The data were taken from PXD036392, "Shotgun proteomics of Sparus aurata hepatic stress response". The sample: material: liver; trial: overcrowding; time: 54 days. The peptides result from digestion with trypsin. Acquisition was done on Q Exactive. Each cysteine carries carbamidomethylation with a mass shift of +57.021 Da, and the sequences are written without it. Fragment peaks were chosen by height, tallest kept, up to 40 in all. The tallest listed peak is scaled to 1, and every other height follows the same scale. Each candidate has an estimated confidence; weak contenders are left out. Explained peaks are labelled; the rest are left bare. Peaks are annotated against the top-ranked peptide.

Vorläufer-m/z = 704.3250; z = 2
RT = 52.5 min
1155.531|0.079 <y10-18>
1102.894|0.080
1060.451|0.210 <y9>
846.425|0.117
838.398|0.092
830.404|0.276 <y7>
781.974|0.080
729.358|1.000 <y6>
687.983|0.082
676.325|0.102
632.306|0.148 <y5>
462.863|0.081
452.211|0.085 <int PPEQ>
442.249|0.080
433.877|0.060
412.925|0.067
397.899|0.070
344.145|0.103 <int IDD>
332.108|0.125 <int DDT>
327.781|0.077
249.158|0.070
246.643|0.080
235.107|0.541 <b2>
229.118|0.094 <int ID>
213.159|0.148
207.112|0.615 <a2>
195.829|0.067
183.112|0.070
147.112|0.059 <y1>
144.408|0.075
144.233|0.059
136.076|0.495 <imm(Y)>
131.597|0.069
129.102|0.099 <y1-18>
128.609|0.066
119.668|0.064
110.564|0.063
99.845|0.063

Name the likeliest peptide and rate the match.
AYIDDTPPEQMK (99%)

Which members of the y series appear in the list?
y1, y5, y6, y7 and y9.

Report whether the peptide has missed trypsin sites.
None were missed.

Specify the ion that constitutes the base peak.
The ion y6 gives the peak at m/z 729.358; it corresponds to the last 6 residues (PPEQMK), charge 1+.